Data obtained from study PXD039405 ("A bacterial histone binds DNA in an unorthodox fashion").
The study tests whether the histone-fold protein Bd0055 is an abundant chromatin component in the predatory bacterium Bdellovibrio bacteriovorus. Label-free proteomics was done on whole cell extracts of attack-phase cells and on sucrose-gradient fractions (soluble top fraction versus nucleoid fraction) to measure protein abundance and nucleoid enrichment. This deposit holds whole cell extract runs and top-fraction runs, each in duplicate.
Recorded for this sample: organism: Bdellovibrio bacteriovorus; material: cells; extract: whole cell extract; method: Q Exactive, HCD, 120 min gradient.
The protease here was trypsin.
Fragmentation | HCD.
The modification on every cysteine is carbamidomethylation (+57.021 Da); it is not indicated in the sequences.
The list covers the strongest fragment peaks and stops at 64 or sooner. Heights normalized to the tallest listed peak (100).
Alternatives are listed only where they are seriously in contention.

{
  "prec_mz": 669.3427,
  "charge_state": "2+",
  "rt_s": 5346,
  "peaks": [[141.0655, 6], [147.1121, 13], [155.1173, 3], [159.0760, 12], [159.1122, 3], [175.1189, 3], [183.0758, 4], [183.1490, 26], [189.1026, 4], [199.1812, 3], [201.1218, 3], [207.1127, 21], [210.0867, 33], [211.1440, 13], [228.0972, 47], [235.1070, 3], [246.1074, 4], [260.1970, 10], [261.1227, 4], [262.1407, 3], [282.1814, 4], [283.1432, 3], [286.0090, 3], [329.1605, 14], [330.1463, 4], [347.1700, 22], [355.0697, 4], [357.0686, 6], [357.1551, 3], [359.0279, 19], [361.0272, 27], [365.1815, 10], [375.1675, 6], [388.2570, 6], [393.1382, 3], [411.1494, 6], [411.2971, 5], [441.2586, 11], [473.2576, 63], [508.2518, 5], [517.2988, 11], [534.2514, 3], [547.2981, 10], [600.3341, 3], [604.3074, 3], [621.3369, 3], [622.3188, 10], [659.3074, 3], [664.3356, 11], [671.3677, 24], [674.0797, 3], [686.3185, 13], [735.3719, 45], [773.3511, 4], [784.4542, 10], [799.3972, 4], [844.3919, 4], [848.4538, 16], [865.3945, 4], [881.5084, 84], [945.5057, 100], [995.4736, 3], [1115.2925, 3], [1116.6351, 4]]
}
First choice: GTSFPIAM[Oxidation]EGALK
Conf.: 0.99
Elemental formula: C59H96N14O19S; Calculated monoisotopic mass: 1336.6697 Da; Explained intensity: 67%; Bond coverage: 10 of 12; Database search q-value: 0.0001; Organism: Bdellovibrio bacteriovorus; Residues whose order the peaks leave open: G1-T2, G10-A11
Labelled peaks: 147.1121: y1; 260.1970: y2; 388.2570: y4; 517.2988: y5; 664.3356: y6; 735.3719: y7; 848.4538: y8; 945.5057: y9; 473.2576: y9 2+; 159.0760: b2; 246.1074: b3; 600.3341: y6-CH4SO; 671.3677: y7-CH4SO; 784.4542: y8-CH4SO; 881.5084: y9-CH4SO; 441.2586: y9-CH4SO 2+; 141.0655: b2-H2O; 228.0972: b3-H2O; 375.1675: b4-H2O; 183.1490: int(PI-CO); 207.1127: int(SF-CO); 211.1440: int(PI); 235.1070: int(SF); 282.1814: int(PIA)